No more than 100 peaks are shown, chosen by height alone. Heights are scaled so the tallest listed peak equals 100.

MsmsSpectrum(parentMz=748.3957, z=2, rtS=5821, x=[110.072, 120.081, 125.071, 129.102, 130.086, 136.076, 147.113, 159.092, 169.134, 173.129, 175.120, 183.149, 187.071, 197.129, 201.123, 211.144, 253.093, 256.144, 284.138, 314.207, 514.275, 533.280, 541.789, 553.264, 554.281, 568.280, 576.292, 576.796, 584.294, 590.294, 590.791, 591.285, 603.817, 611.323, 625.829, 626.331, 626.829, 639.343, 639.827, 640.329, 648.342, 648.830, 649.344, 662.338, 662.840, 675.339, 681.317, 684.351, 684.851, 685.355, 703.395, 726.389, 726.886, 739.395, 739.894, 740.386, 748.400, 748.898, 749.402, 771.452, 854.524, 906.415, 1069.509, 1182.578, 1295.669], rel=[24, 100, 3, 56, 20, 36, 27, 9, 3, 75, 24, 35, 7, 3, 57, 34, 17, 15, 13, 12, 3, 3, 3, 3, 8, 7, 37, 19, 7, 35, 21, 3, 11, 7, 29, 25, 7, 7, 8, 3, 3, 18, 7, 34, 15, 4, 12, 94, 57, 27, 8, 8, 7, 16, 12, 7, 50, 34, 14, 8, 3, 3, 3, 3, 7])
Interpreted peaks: 147.113 [y1 +K], 1069.509 [y9], 1182.578 [y10 +I], 1295.669 [y11 +L], 648.342 [y11 2+], 201.123 [b2 +TV], 314.207 [b3 +L], 129.102 [y1-H2O], 130.086 [y1-NH3], 639.827 [y11-NH3 2+], 173.129 [a2], 739.395 [p-H2O 2+], 748.400 [p 2+], 640.329 [y11-NH3 2+ isotope], 739.894 [p-H2O 2+ isotope], 748.898 [p 2+ isotope], 749.402 [p 2+ 2nd isotope]
Peptide candidates:
#1 TVLIMELINNVAK, carrying a calcium ion in place of two protons (+37.947 Da) at an undetermined site - 0.25
Precursor neutral mass: 1494.777 Da

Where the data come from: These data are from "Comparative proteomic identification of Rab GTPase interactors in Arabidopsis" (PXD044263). Biological source: Arabidopsis thaliana. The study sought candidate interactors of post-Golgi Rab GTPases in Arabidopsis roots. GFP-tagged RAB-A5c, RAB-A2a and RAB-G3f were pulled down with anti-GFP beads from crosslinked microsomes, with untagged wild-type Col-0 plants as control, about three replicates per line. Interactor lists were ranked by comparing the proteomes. Sample details: strain: Col-0; material: roots; treatment: naphthyl acetic acid; dose: 5 µM; time: 3 days after treatment (17 days growth); medium: 0.3x Murashige and Skoog, 1% sucrose, liquid; extract: anti-GFP co-immunoprecipitation of crosslinked microsomes. The proteins were cleaved with trypsin. Instrument | Q Exactive.